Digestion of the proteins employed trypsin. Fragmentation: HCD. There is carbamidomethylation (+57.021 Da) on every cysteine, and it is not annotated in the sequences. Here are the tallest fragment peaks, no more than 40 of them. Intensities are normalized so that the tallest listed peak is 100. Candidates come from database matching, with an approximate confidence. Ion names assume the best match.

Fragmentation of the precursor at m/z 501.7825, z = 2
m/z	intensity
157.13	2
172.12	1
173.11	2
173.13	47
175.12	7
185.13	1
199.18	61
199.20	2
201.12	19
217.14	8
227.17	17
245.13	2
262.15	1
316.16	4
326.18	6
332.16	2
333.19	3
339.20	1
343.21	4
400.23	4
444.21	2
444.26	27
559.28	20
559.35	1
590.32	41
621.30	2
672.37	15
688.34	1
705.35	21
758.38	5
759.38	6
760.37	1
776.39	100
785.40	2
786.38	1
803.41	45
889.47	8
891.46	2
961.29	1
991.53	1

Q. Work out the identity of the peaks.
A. 157.13 -> int(IA-CO), 175.12 -> y1, 185.13 -> int(IA), 199.18 -> a2, 227.17 -> b2, 262.15 -> y2, 316.16 -> y3-NH3, 333.19 -> y3, 590.32 -> y6, 705.35 -> y7, 758.38 -> y8-H2O, 776.39 -> y8, 889.47 -> y9

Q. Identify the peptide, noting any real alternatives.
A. LIADSGLASR (0.99)
Probably co-isolated: TVMLDTPAR (2+), giving 201.12 -> b2, 332.16 -> b3, 343.21 -> y3, 444.26 -> y4, 559.28 -> y5, 672.37 -> y6, 803.41 -> y7